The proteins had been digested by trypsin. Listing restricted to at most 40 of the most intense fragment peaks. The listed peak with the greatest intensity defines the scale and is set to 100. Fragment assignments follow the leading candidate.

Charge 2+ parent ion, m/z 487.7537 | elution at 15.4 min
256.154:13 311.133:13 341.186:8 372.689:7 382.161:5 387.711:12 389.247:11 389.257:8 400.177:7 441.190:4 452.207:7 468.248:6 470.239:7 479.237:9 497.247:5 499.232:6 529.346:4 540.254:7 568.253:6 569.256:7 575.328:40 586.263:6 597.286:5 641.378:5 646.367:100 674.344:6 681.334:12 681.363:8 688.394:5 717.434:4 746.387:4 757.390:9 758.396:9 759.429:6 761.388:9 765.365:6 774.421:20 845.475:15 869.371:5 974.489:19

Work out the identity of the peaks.
y3 = 389.247 | y4 = 575.328 | y5 = 646.367 | y6 = 774.421 | y6++ = 387.711 | y7 = 845.475 | b4 = 400.177 | b5 = 586.263 | y6-NH3 = 757.390 | b3-H2O = 311.133 | b5-H2O = 568.253 | b6-H2O = 681.334 | prec-NH3++ = 479.237

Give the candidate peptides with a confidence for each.
EAQAWITR - 0.99

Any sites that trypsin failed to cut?
No missed cleavages.

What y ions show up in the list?
y3, y4, y5, y6 and y7.

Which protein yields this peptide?
Uncharacterized protein LOC104219681 isoform X1 (LOC104219681, A0A1U7VQL9, Nicotiana sylvestris), residues 246 to 253; it is shared, with other genes numbering 2.